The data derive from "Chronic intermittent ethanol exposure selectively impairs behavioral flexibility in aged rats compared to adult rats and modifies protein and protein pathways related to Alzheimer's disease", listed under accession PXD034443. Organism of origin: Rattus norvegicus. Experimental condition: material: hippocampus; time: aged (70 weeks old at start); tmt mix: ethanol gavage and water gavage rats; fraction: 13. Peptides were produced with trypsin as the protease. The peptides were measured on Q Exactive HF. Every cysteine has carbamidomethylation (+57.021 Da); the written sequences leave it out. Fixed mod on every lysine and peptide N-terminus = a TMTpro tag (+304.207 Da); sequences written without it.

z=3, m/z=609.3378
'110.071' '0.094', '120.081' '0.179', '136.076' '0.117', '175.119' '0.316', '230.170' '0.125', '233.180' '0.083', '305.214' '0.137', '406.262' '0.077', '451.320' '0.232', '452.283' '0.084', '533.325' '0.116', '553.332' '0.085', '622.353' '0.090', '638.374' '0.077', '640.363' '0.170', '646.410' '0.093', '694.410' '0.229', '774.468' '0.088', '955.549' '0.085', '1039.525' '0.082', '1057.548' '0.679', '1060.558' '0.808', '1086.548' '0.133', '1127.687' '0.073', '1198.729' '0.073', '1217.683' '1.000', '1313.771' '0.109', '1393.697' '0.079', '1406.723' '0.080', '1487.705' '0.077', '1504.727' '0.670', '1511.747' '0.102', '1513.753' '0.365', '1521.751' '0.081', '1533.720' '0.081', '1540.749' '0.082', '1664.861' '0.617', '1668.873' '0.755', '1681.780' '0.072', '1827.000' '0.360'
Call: unidentified
Observed mass: 1824.992 Da